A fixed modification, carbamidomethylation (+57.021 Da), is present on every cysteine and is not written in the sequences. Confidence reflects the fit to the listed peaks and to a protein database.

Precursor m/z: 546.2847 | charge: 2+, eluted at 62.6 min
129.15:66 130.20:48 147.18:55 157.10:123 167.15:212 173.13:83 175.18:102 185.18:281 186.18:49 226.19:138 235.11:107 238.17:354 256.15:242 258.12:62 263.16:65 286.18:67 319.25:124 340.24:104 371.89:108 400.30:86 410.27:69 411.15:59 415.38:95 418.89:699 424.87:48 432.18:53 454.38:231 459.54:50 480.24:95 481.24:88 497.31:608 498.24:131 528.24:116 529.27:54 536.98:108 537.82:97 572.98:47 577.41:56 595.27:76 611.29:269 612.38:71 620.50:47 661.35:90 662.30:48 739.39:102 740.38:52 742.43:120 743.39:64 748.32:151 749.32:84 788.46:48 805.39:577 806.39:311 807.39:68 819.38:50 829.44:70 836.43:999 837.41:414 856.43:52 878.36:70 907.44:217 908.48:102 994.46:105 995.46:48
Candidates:
* PSAPQNPPQR (99%)
PTMs: none | Theoretical neutral mass: 1090.5520 Da | Precursor error: +2.6 ppm | Explained intensity: 62% | Cleavages seen: 8 of 9 | Protein: Histone-lysine N-methyltransferase SETD5 (Setd5, Q5XJV7) | Location: 1054-1063 | Species: Mus musculus
Annotated peaks: 157.10 (a2 or y1-H2O), 167.15 (b2-H2O), 175.18 (y1), 185.18 (b2), 238.17 (b3-H2O), 256.15 (b3), 286.18 (y2-NH3), 400.30 (y3), 418.89 (y7++), 454.38 (y8++), 480.24 (y4-NH3), 481.24 (b5), 497.31 (y4), 498.24 (y4 iso1), 577.41 (b6-H2O), 595.27 (b6), 611.29 (y5), 612.38 (y5 iso1), 739.39 (y6), 740.38 (y6 iso1), 819.38 (y7-NH3), 836.43 (y7), 837.41 (y7 iso1), 907.44 (y8), 908.48 (y8 iso1), 994.46 (y9), 995.46 (y9 iso1)

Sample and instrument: The proteins were cleaved with trypsin. The technique used to fragment the peptides was HCD. Low-resolution MS/MS; allow 0.5 m/z on fragment masses.